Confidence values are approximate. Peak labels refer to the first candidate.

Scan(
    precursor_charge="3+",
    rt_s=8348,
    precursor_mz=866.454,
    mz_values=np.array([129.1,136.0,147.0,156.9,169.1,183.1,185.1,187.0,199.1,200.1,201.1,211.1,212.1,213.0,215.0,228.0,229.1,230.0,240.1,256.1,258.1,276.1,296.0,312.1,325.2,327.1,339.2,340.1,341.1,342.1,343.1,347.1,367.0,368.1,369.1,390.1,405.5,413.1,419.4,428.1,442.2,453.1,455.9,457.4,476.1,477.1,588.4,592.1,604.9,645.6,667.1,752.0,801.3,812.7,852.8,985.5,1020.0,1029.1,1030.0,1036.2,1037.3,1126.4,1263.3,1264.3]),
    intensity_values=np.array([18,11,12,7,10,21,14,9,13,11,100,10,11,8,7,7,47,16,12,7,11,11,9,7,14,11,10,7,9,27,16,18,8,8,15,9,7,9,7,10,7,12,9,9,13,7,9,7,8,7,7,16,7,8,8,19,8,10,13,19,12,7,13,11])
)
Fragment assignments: y(1)-18 = 129.1 | y(1) = 147.0 | a(2) = 201.1 | b(2) = 229.1 | y(2)-18 = 258.1 | y(2) = 276.1 | b(3) = 342.1 | y(3) = 347.1 | b(4) = 413.1 | y(4) = 476.1 | y(18)(2+) = 985.5 | y(19)-18(2+) = 1020.0 | y(19)(2+) = 1029.1
Candidate peptides:
* DILAQSPAAEPLKNIGNLFEEAEK (confidence 99%)
PTMs: none; Molecular formula: C115H185N29O39; Monoisotopic mass: 2596.3384 Da; Explained intensity: 37%; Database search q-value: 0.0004; From protein: Laminin subunit beta-1 (LAMB1, P07942); Location: 1232-1255; Observed mass: 2596.340 Da

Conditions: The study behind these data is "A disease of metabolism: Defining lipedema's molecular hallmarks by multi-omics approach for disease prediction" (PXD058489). organism=Homo sapiens. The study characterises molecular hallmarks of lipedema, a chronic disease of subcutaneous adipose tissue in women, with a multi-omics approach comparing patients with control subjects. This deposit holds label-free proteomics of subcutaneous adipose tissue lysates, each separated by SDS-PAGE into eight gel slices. Sample details: run type: fraction series; material: subcutaneous adipose tissue; fraction: gel slice 1. Enzyme: trypsin. Instrument of acquisition: Orbitrap Fusion Lumos. MS2 resolution: low (0.5 m/z tolerance).